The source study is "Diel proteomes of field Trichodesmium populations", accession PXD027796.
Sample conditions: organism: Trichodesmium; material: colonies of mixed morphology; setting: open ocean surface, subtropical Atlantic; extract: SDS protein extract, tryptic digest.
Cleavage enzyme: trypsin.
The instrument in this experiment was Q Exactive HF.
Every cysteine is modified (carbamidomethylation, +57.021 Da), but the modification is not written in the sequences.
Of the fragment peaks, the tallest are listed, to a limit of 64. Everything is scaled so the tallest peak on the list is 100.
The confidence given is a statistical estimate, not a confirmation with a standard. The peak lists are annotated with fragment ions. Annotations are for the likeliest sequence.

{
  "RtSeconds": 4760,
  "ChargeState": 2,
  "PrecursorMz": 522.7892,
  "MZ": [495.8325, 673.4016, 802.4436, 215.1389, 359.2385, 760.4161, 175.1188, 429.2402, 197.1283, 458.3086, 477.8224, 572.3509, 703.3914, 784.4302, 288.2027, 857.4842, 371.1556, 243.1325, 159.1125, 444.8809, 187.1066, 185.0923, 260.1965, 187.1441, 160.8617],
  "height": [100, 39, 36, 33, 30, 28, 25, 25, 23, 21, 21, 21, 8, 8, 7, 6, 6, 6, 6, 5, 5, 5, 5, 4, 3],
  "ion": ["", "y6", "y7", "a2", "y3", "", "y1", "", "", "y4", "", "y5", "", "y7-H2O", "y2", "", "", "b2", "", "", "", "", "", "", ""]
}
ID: ELETNVALR, 0.99
PTMs: none
Molecular formula: C44H77N13O16
Monoisotopic mass: 1043.5611 Da
Bond coverage: 7 of 8
Neutral mass: 1043.564 Da